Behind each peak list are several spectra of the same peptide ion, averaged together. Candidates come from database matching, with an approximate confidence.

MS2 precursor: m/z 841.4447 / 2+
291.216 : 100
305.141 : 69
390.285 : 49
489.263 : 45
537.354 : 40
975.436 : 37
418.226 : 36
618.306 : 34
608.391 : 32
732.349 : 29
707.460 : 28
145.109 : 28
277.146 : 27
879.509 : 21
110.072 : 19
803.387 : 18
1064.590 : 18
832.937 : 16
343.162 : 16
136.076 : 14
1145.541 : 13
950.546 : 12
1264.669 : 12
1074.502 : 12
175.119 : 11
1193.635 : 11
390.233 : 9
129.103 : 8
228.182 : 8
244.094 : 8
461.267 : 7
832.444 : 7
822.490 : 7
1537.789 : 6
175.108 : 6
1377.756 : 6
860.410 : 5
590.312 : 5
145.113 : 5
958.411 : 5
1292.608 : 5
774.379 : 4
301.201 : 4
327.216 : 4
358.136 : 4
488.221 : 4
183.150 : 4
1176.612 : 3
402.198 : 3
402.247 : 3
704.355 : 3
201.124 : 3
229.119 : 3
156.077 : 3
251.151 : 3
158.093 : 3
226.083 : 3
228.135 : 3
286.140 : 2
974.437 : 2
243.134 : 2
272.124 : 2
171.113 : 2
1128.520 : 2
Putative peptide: [iTRAQ4plex]-C[Carbamidomethyl]LAENAGDVAFVK[iTRAQ4plex] (99%)
Mods: an iTRAQ 4-plex tag on the N-terminus, carbamidomethylation on C1 and an iTRAQ 4-plex tag on K13
Chemical formula: C68[13C]6H120N18[15N]2O22S
Monoisotopic mass: 1680.8749 Da
Intensity explained: 86%
Cleavages seen: 12 of 12
Assignments:
291.216 : 100 [y1]
305.141 : 69 [b1]
390.285 : 49 [y2]
489.263 : 45 [b3]
537.354 : 40 [y3]
975.436 : 37 [b8]
418.226 : 36 [b2]
618.306 : 34 [b4]
608.391 : 32 [y4]
732.349 : 29 [b5]
707.460 : 28 [y5]
145.109 : 28 [intact tag]
277.146 : 27 [a1]
879.509 : 21 [y7]
110.072 : 19 [?]
803.387 : 18 [b6]
1064.590 : 18 [y9]
832.937 : 16 [p-17^2]
343.162 : 16 [AGDV internal]
136.076 : 14 [?]
1145.541 : 13 [b10]
950.546 : 12 [y8]
1264.669 : 12 [y11]
1074.502 : 12 [b9]
175.119 : 11 [?]
1193.635 : 11 [y10]
390.233 : 9 [a2]
129.103 : 8 [?]
228.182 : 8 [?]
244.094 : 8 [EN internal]
461.267 : 7 [a3]
832.444 : 7 [p-18^2]
822.490 : 7 [y6]
1537.789 : 6 [?]
175.108 : 6 [?]
1377.756 : 6 [y12]
860.410 : 5 [b7]
590.312 : 5 [a4]
145.113 : 5 [?]
958.411 : 5 [b8-17]
1292.608 : 5 [b11]
774.379 : 4 [?]
301.201 : 4 [?]
327.216 : 4 [?]
358.136 : 4 [NAGD internal]
488.221 : 4 [?]
183.150 : 4 [?]
1176.612 : 3 [y10-17]
402.198 : 3 [?]
402.247 : 3 [?]
704.355 : 3 [a5]
201.124 : 3 [?]
229.119 : 3 [?]
156.077 : 3 [?]
251.151 : 3 [?]
158.093 : 3 [?]
226.083 : 3 [EN-18 internal]
228.135 : 3 [?]
286.140 : 2 [DVA internal]
974.437 : 2 [?]
243.134 : 2 [?]
272.124 : 2 [GDV internal]
171.113 : 2 [VA internal]
1128.520 : 2 [b10-17]

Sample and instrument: Species of origin: Plasmodium falciparum. The fragmentation method was HCD.